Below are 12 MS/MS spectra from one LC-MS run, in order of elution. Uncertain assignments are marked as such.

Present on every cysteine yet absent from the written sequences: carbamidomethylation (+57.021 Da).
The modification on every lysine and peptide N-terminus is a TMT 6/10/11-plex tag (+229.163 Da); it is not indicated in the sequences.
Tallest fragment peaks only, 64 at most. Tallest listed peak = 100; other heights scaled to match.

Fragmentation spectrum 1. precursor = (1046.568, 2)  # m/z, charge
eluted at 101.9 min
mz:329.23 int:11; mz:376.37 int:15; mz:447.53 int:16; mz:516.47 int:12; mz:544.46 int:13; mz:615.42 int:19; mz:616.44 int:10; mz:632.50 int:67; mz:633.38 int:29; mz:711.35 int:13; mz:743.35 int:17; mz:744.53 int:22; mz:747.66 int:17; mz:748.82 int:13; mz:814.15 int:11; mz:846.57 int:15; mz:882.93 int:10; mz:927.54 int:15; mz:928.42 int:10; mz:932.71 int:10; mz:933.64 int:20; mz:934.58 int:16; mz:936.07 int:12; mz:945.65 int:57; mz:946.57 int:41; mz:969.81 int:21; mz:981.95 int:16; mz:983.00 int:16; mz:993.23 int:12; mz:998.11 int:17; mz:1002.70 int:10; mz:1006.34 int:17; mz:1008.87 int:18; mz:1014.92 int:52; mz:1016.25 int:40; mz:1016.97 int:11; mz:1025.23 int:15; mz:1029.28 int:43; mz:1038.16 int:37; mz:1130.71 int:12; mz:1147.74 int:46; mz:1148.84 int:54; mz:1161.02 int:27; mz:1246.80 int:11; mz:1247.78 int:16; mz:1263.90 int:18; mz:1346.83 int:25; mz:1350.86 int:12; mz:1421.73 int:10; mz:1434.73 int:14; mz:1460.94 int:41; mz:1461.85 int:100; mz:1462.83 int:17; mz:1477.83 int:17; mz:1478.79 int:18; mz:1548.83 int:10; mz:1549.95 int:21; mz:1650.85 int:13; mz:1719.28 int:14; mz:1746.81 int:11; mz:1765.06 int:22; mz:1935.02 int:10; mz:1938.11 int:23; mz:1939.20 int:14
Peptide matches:
  VNTAGASDTLSVN[Deamidated]GQAK 0.95
Cleavages seen: 10 of 16
Protein match: Golgi resident protein GCP60 (Acbd3, Q8BMP6)
Organism: Mus musculus
Annotated peaks:
329.23 b1
376.37 y1
447.53 y2
516.47 a3
544.46 b3
615.42 b4
632.50 y4
633.38 y4 isotope
747.66 y5
846.57 y6
927.54 b8-H2O
928.42 b8-H2O isotope
933.64 y7
945.65 b8
946.57 b8 isotope
1130.71 y9-NH3
1147.74 y9
1246.80 b11
1460.94 b13
1477.83 y13
1478.79 y13 isotope
1548.83 y14

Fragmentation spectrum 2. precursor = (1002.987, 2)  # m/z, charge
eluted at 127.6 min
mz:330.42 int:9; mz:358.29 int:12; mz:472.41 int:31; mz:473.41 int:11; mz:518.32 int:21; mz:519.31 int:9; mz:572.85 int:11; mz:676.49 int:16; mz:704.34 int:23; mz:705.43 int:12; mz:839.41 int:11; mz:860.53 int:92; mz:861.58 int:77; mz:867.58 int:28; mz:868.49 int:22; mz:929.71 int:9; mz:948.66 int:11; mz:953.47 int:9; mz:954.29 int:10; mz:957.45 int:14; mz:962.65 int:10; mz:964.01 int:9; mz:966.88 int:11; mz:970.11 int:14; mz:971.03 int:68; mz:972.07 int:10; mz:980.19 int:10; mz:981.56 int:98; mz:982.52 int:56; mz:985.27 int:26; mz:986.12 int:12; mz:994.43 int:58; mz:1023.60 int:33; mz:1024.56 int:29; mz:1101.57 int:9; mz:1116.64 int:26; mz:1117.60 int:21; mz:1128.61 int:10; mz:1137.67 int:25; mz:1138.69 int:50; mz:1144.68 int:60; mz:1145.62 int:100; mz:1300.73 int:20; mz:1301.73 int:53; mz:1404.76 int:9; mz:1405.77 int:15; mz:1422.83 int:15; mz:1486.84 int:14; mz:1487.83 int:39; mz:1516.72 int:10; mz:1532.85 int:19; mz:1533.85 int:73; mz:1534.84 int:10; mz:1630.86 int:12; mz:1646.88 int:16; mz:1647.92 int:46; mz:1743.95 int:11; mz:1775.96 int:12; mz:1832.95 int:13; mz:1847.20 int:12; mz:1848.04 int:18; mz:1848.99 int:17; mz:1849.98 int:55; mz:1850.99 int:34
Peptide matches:
  QCWYNYPYQPLSR as its M+1 isotope 0.95
Cleavages seen: 8 of 12
Protein match: Ceramide synthase 5 (Cers5, Q9D6K9)
Organism: Mus musculus
Annotated peaks:
330.42 a1
358.29 b1
472.41 y4
473.41 y4 isotope
518.32 b2
519.31 b2 isotope
676.49 a3
704.34 b3
705.43 b3 isotope
839.41 a4
860.53 y7
867.58 b4
953.47 a5
981.56 b5
982.52 b5 isotope
994.43 parent-NH3++
1023.60 y8
1116.64 a6
1137.67 y9
1144.68 b6
1300.73 y10
1404.76 b8
1486.84 y11
1532.85 b9
1646.88 y12

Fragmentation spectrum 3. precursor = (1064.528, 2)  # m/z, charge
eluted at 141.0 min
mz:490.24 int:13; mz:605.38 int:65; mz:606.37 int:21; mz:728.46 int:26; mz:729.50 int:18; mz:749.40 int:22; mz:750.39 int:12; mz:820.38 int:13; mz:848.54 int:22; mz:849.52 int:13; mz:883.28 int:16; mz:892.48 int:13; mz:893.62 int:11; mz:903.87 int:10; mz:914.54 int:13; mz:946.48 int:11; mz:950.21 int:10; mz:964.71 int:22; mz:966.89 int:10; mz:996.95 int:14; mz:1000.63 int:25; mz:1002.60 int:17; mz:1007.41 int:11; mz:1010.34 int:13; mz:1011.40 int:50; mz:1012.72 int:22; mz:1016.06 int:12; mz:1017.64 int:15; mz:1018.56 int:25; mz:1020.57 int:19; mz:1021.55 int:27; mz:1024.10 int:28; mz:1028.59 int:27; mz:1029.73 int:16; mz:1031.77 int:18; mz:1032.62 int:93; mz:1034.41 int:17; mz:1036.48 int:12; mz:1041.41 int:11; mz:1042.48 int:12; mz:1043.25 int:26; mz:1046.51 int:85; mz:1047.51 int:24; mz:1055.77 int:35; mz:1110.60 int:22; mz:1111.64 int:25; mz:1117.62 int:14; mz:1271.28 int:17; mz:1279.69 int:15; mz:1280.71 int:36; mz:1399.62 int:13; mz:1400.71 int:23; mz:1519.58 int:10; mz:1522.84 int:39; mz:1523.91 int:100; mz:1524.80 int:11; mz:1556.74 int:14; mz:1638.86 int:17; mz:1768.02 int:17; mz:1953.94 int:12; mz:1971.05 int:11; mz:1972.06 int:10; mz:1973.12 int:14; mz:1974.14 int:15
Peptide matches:
  MEDSGVYVCEGVNLIGR as its M+1 isotope 0.45
  MEDSGVYVCEGVN[Deamidated]LIGR 0.30
Either deamidation, or the instrument picked a heavier isotope.
Annotated peaks (first sequence):
490.24 b2
605.38 b3
606.37 b3 isotope
728.46 y7
749.40 b5
750.39 b5 isotope
820.38 a6
848.54 b6
849.52 b6 isotope
1011.40 b7
1017.64 y9
1110.60 b8
1279.69 y11
1399.62 b10
1522.84 y14

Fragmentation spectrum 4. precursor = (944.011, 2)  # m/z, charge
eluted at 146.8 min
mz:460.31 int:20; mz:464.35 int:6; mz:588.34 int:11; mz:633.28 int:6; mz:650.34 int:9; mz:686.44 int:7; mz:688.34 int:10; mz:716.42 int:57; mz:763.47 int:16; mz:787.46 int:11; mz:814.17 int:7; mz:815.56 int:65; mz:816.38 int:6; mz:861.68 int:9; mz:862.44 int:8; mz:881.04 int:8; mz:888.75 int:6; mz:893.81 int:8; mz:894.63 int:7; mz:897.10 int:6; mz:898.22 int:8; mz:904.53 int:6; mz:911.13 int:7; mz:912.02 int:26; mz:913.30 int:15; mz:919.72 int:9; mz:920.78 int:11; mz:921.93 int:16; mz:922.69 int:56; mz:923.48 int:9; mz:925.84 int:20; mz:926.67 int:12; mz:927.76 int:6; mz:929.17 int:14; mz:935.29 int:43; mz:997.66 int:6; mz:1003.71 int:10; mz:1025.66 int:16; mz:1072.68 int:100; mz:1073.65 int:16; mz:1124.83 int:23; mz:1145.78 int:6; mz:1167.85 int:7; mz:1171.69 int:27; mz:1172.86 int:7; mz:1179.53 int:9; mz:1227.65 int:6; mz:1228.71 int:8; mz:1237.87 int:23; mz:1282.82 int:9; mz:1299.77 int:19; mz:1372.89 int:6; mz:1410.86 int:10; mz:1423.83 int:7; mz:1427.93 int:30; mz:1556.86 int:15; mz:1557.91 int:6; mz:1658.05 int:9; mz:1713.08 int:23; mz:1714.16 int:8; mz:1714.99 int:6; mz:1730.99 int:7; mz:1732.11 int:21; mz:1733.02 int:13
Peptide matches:
  TEQQVPLVLWSSDR 0.99
Cleavages seen: 10 of 13
Protein match: V-type proton ATPase subunit S1 (Atp6ap1, Q9R1Q9)
Organism: Mus musculus
Annotated peaks:
460.31 b2
464.35 y4
588.34 b3
633.28 y5-NH3
650.34 y5
716.42 b4
763.47 y6
787.46 a5
815.56 b5
816.38 b5 isotope
935.29 parent-H2O++
997.66 a7
1025.66 b7
1072.68 y9
1073.65 y9 isotope
1124.83 b8
1171.69 y10
1172.86 y10 isotope
1237.87 b9
1282.82 y11-NH3
1299.77 y11
1410.86 y12-NH3
1423.83 b10
1427.93 y12
1556.86 y13
1557.91 y13 isotope
1713.08 b13
1714.16 b13 isotope

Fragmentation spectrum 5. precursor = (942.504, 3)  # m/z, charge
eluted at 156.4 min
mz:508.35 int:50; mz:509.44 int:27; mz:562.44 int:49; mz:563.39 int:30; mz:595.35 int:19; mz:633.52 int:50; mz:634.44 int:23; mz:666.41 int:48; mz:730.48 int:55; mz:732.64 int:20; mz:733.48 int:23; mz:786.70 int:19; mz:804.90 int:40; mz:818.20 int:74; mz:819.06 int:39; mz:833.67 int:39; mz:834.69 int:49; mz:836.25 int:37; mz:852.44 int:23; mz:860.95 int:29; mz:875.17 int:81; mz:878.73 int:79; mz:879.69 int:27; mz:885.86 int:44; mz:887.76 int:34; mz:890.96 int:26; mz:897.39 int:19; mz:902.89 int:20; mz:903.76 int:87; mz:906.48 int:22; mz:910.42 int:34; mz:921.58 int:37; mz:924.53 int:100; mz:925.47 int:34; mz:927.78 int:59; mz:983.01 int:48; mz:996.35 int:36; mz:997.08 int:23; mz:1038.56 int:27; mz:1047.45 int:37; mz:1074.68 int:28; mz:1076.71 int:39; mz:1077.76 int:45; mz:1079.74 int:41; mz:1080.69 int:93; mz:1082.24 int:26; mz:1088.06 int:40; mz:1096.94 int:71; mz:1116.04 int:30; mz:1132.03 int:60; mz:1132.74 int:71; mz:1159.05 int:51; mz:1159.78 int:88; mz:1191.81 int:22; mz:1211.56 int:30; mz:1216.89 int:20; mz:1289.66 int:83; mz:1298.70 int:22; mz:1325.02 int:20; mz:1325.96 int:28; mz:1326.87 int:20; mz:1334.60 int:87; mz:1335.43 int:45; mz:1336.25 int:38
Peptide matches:
  GRYDSAPATDGSGTALGWTVAWK 0.90
Cleavages seen: 5 of 22
Protein match: Streptavidin (P22629)
Organism: Streptomyces avidinii
Annotated peaks:
562.44 y2
595.35 y8++
633.52 y3
634.44 y3 isotope
732.64 y4 or b13++
833.67 y5
997.08 b18++
1038.56 b19-H2O++
1047.45 b8 or b19++
1076.71 y7
1096.94 b20++
1132.74 b21++

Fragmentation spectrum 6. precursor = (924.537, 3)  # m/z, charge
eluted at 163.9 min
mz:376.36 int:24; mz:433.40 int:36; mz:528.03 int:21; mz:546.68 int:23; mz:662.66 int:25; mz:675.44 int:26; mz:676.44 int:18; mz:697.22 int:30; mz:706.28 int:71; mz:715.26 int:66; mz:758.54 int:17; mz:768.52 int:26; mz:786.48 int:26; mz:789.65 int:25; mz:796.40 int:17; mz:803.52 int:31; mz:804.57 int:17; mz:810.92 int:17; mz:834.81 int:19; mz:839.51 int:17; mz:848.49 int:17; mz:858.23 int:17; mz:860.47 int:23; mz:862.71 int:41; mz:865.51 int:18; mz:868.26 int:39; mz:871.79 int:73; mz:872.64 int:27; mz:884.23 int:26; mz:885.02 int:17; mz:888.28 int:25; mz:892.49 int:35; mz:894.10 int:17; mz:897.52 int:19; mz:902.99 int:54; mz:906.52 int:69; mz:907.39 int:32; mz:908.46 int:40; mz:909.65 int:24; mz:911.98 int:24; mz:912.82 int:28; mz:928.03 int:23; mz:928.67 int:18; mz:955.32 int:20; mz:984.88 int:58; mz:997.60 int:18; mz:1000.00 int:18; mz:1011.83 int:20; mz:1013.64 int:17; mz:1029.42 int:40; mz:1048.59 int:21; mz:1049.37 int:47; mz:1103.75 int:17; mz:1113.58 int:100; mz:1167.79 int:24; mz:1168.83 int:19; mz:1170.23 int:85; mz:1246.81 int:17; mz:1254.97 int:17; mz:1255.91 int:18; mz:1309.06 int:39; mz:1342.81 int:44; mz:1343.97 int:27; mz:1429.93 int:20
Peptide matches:
  AKGPGAGGLSSSPSEILQELGK as its M+1 isotope 0.99
Cleavages seen: 13 of 21
Protein match: Glutaminase kidney isoform, mitochondrial (Gls, D3Z7P3)
Organism: Mus musculus
Annotated peaks:
376.36 y1
433.40 y2
528.03 b8++
662.66 b11-H2O++
675.44 y4
715.26 b12++ or y11++
786.48 y5-NH3
803.52 y5
804.57 y5 isotope
862.71 b15-H2O++
871.79 b15++
928.03 b16++
984.88 b17++
997.60 b7
1029.42 y7
1113.58 b19++
1167.79 b9
1168.83 b9 isotope
1254.97 b10
1342.81 y10
1343.97 y10 isotope
1429.93 y11

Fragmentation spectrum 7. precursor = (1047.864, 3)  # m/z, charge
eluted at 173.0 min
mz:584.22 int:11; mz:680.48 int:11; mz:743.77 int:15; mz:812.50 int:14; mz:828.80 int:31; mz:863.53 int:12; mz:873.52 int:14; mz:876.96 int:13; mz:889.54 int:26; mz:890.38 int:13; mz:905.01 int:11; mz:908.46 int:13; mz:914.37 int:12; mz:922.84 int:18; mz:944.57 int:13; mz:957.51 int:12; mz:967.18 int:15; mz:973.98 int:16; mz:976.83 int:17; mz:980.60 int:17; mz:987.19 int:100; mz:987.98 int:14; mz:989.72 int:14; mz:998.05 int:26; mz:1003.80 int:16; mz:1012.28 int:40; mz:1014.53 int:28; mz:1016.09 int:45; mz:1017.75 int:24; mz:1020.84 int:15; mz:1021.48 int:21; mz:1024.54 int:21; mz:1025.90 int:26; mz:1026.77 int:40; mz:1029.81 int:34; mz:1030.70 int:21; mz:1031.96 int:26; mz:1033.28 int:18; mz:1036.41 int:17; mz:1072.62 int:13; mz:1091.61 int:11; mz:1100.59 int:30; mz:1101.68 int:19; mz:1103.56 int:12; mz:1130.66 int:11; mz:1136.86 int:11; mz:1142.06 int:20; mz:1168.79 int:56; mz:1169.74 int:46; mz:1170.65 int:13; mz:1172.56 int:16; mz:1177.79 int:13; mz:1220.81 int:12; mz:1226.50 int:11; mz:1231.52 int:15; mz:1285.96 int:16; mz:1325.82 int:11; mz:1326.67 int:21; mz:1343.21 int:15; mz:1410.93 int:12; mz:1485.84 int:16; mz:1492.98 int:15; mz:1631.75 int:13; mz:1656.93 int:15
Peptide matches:
  LDIGLAAGDIPVQYCPQPTNGM[Oxidation]VYFR as its M+1 isotope 0.80
Annotated peaks:
584.22 y4
812.50 b6
828.80 b14++
908.46 b15++
987.19 y16++
1012.28 b17-H2O++
1100.59 y9
1101.68 y9 isotope
1168.79 b10
1169.74 b10 isotope
1285.96 y23++
1325.82 y11
1485.84 y12
1492.98 b13

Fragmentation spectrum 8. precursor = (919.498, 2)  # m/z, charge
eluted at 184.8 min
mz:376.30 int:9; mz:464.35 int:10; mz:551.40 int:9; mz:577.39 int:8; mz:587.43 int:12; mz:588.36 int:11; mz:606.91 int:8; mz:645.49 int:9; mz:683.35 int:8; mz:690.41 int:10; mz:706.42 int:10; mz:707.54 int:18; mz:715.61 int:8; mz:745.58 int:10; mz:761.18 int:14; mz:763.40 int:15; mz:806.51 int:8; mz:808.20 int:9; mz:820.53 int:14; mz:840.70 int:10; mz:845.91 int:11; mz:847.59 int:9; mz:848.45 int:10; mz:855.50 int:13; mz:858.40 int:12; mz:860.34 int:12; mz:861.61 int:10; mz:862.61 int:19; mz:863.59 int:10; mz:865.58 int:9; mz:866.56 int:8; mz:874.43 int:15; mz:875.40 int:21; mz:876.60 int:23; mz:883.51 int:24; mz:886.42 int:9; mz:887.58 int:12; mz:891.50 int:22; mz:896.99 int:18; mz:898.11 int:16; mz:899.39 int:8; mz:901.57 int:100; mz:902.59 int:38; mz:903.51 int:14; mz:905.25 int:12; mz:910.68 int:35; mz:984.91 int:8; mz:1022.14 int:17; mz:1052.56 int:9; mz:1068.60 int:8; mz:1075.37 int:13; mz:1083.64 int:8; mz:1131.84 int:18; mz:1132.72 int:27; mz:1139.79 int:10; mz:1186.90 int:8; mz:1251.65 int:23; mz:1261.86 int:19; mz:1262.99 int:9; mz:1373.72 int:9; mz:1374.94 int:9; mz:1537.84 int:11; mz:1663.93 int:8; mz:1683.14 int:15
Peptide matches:
  AYLEGVCVEWLLR as its M+1 isotope 0.65
Annotated peaks:
464.35 b2
577.39 b3
587.43 y4
706.42 b4
745.58 b5-H2O
763.40 b5
862.61 b6
863.59 b6 isotope
1131.84 y9
1373.72 y11

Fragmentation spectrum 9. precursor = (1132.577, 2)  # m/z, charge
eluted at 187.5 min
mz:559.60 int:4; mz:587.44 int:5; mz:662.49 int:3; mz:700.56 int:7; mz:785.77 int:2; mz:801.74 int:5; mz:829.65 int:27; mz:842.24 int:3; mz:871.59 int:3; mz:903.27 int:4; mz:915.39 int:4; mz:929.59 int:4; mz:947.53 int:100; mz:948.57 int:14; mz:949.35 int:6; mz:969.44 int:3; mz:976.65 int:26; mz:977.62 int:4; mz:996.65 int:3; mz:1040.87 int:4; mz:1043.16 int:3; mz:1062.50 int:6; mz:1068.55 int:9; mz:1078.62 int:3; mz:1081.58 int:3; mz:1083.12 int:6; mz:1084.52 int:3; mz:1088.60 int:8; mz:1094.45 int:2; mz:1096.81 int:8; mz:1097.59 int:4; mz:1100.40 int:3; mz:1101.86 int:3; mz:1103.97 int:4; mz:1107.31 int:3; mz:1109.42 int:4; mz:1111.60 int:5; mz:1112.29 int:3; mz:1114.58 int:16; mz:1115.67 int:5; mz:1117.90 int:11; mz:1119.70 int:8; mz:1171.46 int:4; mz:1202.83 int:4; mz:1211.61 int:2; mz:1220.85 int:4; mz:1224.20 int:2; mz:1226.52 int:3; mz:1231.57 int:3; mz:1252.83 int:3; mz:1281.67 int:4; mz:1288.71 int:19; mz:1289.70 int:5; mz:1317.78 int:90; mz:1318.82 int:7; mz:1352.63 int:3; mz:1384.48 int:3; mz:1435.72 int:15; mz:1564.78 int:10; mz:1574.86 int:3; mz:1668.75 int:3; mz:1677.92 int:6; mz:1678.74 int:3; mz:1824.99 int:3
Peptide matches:
  PLFLEFPEDPSTWSVDR 0.99
Cleavages seen: 8 of 16
Protein match: Lysosomal alpha-glucosidase (Gaa, P70699)
Organism: Mus musculus
Annotated peaks:
559.60 a3
587.44 b3
662.49 y5
700.56 b4
829.65 b5
929.59 y8-H2O
947.53 y8
948.57 y8 isotope
976.65 b6
977.62 b6 isotope
1062.50 y9
1202.83 b8
1288.71 y11
1289.70 y11 isotope
1317.78 b9
1318.82 b9 isotope
1435.72 y12
1564.78 y13
1574.86 a12
1677.92 y14
1678.74 y14 isotope
1824.99 y15

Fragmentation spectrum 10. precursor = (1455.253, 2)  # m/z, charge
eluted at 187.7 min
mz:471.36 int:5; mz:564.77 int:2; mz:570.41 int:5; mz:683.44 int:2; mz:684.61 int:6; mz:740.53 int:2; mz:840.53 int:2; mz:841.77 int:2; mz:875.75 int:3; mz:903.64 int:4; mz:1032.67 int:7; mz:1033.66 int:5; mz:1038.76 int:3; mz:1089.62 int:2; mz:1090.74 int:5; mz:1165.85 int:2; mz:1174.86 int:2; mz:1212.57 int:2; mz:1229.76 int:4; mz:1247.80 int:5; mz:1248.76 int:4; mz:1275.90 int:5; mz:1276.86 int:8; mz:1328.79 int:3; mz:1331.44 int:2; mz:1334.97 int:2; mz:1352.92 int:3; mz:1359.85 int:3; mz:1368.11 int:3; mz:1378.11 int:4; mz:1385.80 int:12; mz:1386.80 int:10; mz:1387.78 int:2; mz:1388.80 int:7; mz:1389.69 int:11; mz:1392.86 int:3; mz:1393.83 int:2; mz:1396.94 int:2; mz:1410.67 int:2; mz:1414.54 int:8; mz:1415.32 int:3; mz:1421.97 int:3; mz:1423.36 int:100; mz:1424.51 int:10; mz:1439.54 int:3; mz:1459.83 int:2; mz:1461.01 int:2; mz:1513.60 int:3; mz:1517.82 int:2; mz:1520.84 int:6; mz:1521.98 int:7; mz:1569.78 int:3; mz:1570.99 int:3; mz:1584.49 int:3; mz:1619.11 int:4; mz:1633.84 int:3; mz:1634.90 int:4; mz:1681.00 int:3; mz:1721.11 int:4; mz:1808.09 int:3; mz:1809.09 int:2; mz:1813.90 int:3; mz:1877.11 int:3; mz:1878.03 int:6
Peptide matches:
  GALVLGYEGWLAGYQM[Oxidation]NFETSK as its M+1 isotope 0.99
Cleavages seen: 14 of 21
Protein match: Non-selective voltage-gated ion channel VDAC1 (Vdac1, Q60932)
Organism: Mus musculus
Annotated peaks:
471.36 b3
570.41 b4
683.44 b5
740.53 b6
840.53 y5
875.75 a7
903.64 b7
1032.67 b8
1033.66 b8 isotope
1089.62 b9
1212.57 y8-NH3
1229.76 y8
1247.80 a10
1275.90 b10
1388.80 b11
1392.86 y9
1393.83 y9 isotope
1459.83 b12
1461.01 b12 isotope
1520.84 y11
1633.84 y12
1634.90 y12 isotope
1808.09 b15
1809.09 b15 isotope
1877.11 y14

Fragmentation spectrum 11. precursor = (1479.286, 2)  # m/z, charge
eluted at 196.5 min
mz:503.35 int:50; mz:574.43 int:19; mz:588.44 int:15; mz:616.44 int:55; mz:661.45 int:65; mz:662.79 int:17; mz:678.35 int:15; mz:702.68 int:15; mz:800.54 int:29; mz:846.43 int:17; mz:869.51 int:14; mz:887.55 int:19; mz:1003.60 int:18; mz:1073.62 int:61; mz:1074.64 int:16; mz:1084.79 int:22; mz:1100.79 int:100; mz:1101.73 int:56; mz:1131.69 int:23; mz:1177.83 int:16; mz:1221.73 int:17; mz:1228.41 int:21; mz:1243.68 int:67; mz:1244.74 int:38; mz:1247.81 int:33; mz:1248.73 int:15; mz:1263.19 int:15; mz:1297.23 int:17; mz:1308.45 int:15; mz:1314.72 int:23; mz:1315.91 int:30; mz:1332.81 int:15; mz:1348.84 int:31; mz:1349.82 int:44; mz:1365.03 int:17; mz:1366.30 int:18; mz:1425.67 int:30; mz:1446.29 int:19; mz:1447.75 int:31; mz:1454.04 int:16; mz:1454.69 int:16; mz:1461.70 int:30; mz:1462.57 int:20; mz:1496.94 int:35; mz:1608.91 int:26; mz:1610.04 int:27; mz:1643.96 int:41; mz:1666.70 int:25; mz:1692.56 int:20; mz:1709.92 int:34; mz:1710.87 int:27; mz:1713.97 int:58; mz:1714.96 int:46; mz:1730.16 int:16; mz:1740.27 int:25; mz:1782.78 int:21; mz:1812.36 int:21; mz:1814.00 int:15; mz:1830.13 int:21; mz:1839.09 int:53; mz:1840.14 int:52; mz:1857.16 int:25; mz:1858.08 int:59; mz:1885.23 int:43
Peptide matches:
  AMALPSSGEGLAFFTFPN[Deamidated]IDSPTK 0.50
  AMALPSSGEGLAFFTFPNIDSPTK as its M+1 isotope 0.40
Either deamidation, or the instrument picked a heavier isotope.
Protein match: Heme oxygenase 1 (Hmox1, P14901)
Organism: Mus musculus
Annotated peaks (first sequence):
503.35 b3
574.43 y3
588.44 a4
616.44 b4
661.45 y4
800.54 b6
869.51 b7-H2O
887.55 b7
1073.62 b9
1074.64 b9 isotope
1228.41 y21++
1243.68 b11
1244.74 b11 isotope
1248.73 y9
1314.72 b12
1332.81 y10-NH3
1349.82 y10
1461.70 b13
1462.57 b13 isotope
1496.94 y11
1608.91 b14
1610.04 b14 isotope
1643.96 y12
1709.92 b15
1710.87 b15 isotope
1714.96 y13
1839.09 b16-H2O
1840.14 b16-H2O isotope
1885.23 y15

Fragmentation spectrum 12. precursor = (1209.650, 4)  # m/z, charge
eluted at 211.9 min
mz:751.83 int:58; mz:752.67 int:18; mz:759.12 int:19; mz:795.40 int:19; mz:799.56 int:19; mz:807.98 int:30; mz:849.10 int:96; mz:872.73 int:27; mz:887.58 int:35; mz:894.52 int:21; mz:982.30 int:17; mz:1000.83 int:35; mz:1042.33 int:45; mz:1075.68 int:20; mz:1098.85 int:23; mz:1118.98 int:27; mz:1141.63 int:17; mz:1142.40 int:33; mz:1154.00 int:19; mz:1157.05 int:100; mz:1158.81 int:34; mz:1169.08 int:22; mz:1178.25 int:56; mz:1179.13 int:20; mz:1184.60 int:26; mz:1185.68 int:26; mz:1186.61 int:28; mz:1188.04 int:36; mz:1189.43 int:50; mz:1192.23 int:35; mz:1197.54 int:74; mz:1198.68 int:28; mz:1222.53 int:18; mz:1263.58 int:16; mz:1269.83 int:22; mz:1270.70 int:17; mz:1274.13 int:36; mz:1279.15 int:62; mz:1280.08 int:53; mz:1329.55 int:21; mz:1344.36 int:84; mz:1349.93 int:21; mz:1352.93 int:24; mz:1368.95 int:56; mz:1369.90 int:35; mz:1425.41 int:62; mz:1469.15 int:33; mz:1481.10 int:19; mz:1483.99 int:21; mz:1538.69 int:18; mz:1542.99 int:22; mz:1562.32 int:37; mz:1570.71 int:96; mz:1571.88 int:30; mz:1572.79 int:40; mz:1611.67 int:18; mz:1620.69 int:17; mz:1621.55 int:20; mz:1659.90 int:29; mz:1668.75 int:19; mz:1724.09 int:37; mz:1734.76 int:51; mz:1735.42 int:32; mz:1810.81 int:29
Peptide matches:
  TGLSGLEIGVLVNNVGM[Oxidation]SYEYPEYFLEIPDLDNTIKK as its M+1 isotope 0.70
  TGLSGLEIGVLVN[Deamidated]NVGM[Oxidation]SYEYPEYFLEIPDLDNTIKK 0.10
  TGLSGLEIGVLVNN[Deamidated]VGM[Oxidation]SYEYPEYFLEIPDLDNTIKK 0.05
Either deamidation, or the instrument picked a heavier isotope.
Protein match: Very-long-chain 3-oxoacyl-CoA reductase (Hsd17b12, O70503)
Organism: Mus musculus
Annotated peaks (first sequence):
751.83 y9++
872.73 y11++
887.58 b7
1000.83 b8
1075.68 b19++
1189.43 y26+++
1197.54 y16++
1269.83 b11
1270.70 b11 isotope
1279.15 y29+++ or y17++
1368.95 b12
1369.90 b12 isotope
1481.10 b25-H2O++
1483.99 y9-H2O
1570.71 y22++

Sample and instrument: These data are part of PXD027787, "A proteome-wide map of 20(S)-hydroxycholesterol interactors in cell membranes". This sample is of Mus musculus origin. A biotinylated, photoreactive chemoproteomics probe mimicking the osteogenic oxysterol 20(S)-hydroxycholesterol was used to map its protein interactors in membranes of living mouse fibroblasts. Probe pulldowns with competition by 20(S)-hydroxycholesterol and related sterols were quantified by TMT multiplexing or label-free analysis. Experimental condition: strain: NIH3T3; material: cell lysate; extract: biotinylated 20(S)-hydroxycholesterol probe pulldown; method: TMT10plex labelling, real-time search. The protease used was trypsin. Fragmentation: CID. Fragment m/z values are accurate only to about 0.5.